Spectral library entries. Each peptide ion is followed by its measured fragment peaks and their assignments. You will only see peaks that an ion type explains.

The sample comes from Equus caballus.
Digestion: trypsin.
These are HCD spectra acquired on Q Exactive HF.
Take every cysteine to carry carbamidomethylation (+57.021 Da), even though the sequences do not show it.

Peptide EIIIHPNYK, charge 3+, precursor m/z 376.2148
84.045 10 immonium E-H2O
84.082 9 immonium K-NH3
86.097 100 immonium L/I
102.056 7 a1
110.072 23 immonium H
129.103 9 y1-H2O
130.087 4 y1-NH3
136.077 7 immonium Y
147.114 6 y1
212.103 2 internal PN
215.140 8 a2
223.156 4 internal IH-CO
225.123 2 b2-H2O
251.151 10 internal IH
310.176 4 y2
329.670 18 y5²⁺
364.236 4 internal IIH
386.213 7 y6²⁺
424.216 2 y3
521.273 24 y4
658.333 6 y5
Posterior probability: 0.99

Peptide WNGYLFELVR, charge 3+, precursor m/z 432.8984
102.056 12 immonium E
120.082 100 immonium F
136.076 7 immonium Y
158.094 4 y1-NH3
159.093 14 immonium W
175.120 30 y1
215.140 2 internal EL-CO
243.135 2 internal EL
249.125 5 internal FE-CO
257.163 6 y2-NH3
274.189 13 y2
277.119 4 internal FE
284.103 4 b2-NH3
301.131 7 b2
335.137 10 internal NGY
341.126 4 b3-NH3
358.153 13 b3
387.274 33 y3
448.218 3 internal NGYL
493.221 7 a4
498.306 11 y4-H2O
504.189 4 b4-NH3
516.317 41 y4
521.214 4 b4
606.310 2 a5
617.279 4 b5-NH3
634.302 2 b5
663.385 17 y5
Posterior probability: 0.99

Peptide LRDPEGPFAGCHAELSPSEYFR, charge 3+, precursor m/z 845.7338
175.120 19 y1
201.124 4 internal LS
209.105 8 internal HA
253.167 14 b2-NH3
270.194 11 b2
322.189 5 y2
338.146 4 internal HAE
368.196 4 b3-NH3
383.200 4 b7²⁺
385.221 49 b3
456.736 4 b8²⁺
485.252 13 y3
492.254 7 b9²⁺
520.764 4 b10²⁺
611.319 20 b5
669.310 58 b12²⁺
701.322 5 y5
704.828 46 b13²⁺
748.336 5 y12²⁺
760.347 8 b14-H2O²⁺
769.349 84 b14²⁺
776.847 8 y13²⁺
781.355 5 y6-NH3
798.381 84 y6
825.893 36 b15²⁺
839.732 15 p-H2O³⁺
860.403 17 b16-H2O²⁺
869.407 25 b16²⁺
884.471 4 a8
885.414 94 y7
912.460 17 b8
934.422 5 y16²⁺
955.502 10 a9
962.941 15 y17²⁺
983.498 23 b9
998.498 75 y8
1017.468 4 b19-NH3²⁺
1025.978 8 b19²⁺
1040.521 28 b10
1075.988 29 y19²⁺
1107.507 5 b20²⁺
1109.535 23 y9-H2O
1127.541 100 y9
1133.511 6 y20²⁺
1172.555 20 a11
1198.579 97 y10
1200.557 71 b11
1335.637 20 y11
1552.690 10 y13
Posterior probability: 0.99

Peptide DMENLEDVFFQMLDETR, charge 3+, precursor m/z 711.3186
175.120 12 y1
200.140 7 internal NL-CO
219.081 41 a2
226.083 5 internal EN-H2O
228.135 8 internal NL
229.119 4 internal LD
243.135 4 internal LE
244.094 9 internal EN
245.077 8 internal ED
247.076 21 b2
259.141 4 y2-NH3
267.150 13 internal FF-CO
276.135 22 internal FQ
276.168 31 y2
295.146 7 internal FF
339.167 4 internal ENL-H2O
344.147 6 internal EDV
357.179 6 internal ENL
358.160 8 internal LED
362.173 5 internal DVF
376.119 9 b3
387.202 4 y3-H2O
405.211 32 y3
423.203 6 internal FFQ
437.710 12 y7-H2O²⁺
472.208 9 internal NLED
490.161 12 b4
520.239 58 y4
575.253 5 a5
586.218 6 b5-NH3
603.247 20 b5
633.323 81 y5
715.264 5 b6-NH3
732.289 6 b6
764.364 100 y6
830.287 6 b7-NH3
847.312 15 b7
874.418 9 y7-H2O
875.398 31 y7-NH3
892.423 57 y7
928.373 4 b8-H2O
929.362 10 b8-NH3
946.387 18 b8
1039.493 51 y8
1076.433 7 b9-NH3
1093.452 10 b9
1186.562 26 y9
1285.635 4 y10
1400.657 7 y11
1529.700 5 y12
Posterior probability: 0.99